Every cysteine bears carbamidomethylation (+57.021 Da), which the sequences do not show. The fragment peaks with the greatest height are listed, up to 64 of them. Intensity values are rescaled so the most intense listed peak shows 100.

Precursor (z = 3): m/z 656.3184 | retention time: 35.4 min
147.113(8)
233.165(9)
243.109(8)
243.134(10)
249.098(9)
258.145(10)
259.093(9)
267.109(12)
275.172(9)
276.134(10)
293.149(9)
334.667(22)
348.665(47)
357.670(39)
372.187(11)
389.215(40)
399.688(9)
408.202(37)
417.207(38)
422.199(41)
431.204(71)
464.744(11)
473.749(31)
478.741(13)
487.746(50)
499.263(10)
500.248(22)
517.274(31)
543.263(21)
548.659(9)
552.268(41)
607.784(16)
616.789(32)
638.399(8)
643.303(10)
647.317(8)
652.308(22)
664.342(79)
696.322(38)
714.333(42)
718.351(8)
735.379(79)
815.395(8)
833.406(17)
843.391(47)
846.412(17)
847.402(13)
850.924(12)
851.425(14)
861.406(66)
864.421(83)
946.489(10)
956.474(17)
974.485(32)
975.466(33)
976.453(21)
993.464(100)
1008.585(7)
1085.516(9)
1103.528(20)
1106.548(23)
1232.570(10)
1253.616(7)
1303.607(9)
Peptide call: EHRYQFIEEAFQNQK, 50%; else EHRYQFLEEAFQNQK, 50%
I/L variants: identical fragment masses.
Interpreted peaks (first sequence): 147.113: y(1) | 275.172: y(2) | 389.215: y(3) | 517.274: y(4) | 664.342: y(5) | 735.379: y(6) | 864.421: y(7) | 993.464: y(8) | 1106.548: y(9) | 1253.616: y(10) | 850.924: y(13)^2 | 267.109: b(2) | 714.333: b(5) | 357.670: b(5)^2 | 861.406: b(6) | 431.204: b(6)^2 | 974.485: b(7) | 487.746: b(7)^2 | 1103.528: b(8) | 552.268: b(8)^2 | 1232.570: b(9) | 616.789: b(9)^2 | 1303.607: b(10) | 652.308: b(10)^2 | 258.145: y(2)-NH3 | 372.187: y(3)-NH3 | 499.263: y(4)-H2O | 500.248: y(4)-NH3 | 647.317: y(5)-NH3 | 718.351: y(6)-NH3 | 846.412: y(7)-H2O | 847.402: y(7)-NH3 | 249.098: b(2)-H2O | 696.322: b(5)-H2O | 348.665: b(5)-H2O^2 | 843.391: b(6)-H2O | 422.199: b(6)-H2O^2 | 956.474: b(7)-H2O | 478.741: b(7)-H2O^2 | 1085.516: b(8)-H2O | 543.263: b(8)-H2O^2 | 607.784: b(9)-H2O^2 | 643.303: b(10)-H2O^2 | 833.406: a(6) | 946.489: a(7) | 243.109: QN internal | 243.134: IE internal | 259.093: EE internal | 276.134: QF internal | 851.425: y(13)^2 13C

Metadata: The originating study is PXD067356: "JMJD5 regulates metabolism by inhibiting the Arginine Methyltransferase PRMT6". The study's record names Homo sapiens and Mus musculus. Protein cleavage by trypsin. The instrument was Orbitrap Fusion Lumos, and the fragmentation method was HCD.